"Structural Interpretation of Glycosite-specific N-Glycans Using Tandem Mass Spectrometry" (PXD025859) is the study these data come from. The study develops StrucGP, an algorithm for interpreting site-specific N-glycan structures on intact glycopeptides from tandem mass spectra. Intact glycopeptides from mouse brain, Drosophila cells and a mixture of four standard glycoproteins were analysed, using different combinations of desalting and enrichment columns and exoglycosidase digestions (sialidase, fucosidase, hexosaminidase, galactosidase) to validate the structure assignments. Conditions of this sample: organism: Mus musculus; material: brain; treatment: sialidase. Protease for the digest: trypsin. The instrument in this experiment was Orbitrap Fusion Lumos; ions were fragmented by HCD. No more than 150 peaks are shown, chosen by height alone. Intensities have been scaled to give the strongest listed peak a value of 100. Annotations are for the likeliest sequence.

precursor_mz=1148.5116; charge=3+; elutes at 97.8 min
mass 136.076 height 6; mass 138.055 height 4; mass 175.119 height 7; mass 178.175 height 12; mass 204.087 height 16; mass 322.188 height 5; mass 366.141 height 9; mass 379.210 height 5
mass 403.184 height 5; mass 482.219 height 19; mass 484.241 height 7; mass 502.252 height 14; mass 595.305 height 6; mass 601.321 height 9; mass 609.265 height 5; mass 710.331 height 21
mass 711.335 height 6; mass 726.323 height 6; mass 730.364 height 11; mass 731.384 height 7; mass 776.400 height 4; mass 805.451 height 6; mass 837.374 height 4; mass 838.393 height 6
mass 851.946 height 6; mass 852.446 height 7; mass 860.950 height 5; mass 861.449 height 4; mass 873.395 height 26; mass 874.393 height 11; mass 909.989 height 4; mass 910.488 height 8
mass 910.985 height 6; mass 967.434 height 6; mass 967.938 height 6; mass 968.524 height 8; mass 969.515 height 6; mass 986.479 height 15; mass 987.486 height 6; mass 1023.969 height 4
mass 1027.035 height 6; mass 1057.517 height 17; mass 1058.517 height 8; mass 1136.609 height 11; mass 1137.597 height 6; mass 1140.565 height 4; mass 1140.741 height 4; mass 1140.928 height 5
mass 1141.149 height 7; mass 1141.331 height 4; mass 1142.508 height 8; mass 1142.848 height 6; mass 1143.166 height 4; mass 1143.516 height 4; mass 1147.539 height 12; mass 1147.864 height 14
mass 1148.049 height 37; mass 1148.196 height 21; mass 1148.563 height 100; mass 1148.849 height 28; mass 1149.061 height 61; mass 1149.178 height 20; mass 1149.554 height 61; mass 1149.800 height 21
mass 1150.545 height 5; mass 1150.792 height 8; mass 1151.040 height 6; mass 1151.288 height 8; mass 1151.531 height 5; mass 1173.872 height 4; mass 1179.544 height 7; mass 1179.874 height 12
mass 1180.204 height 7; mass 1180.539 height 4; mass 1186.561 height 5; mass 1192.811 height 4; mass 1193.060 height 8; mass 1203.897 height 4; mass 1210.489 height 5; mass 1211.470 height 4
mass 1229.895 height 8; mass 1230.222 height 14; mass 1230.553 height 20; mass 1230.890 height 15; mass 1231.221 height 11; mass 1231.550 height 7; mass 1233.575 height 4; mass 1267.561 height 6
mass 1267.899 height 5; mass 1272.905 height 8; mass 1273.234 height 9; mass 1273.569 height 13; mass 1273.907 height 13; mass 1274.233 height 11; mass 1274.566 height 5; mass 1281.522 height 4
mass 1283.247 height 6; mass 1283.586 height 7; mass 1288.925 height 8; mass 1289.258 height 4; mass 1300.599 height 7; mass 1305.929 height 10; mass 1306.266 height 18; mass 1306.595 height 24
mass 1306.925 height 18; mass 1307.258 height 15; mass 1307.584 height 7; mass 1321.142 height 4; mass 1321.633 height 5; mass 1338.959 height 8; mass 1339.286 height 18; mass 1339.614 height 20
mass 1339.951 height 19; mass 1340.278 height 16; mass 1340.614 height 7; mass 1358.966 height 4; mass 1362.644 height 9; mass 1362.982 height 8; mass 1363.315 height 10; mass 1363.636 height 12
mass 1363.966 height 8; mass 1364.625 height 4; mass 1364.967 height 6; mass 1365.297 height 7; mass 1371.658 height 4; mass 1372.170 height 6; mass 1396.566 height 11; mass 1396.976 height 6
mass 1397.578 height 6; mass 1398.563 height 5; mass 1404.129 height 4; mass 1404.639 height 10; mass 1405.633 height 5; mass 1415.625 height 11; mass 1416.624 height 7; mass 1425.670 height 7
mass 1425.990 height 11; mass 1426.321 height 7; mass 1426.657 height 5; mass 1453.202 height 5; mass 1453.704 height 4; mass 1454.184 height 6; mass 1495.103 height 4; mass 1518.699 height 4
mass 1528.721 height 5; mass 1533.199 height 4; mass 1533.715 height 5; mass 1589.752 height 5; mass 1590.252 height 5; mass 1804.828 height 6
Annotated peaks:
1396.566,y_12
1142.508,parent-NH3 3+
175.119,y_1
1397.578,y_12 iso1
967.938,b_17 2+ iso1
1804.828,b_16
1142.848,parent-NH3 3+ iso1
967.434,b_17 2+
838.393,b_15 2+
136.076,imm. Y
322.188,y_2
609.265,y_5
1210.489,y_10
379.210,y_3
837.374,y_7
1281.522,y_11
1023.969,b_18 2+
776.400,b_7
Candidate peptides:
1) KADYQAVDDEIEANIEEIDAN(+0.98)EEDIDDGFR as its M+1 isotope | 0.90
Calculated monoisotopic mass: 3441.4856 Da; Cleavages seen: 12 of 29; Measured neutral mass: 3442.513 Da (M+1 peak); Order not fixed by the main ion series: K1-V7, D8-I15, N21-E23, D24-I25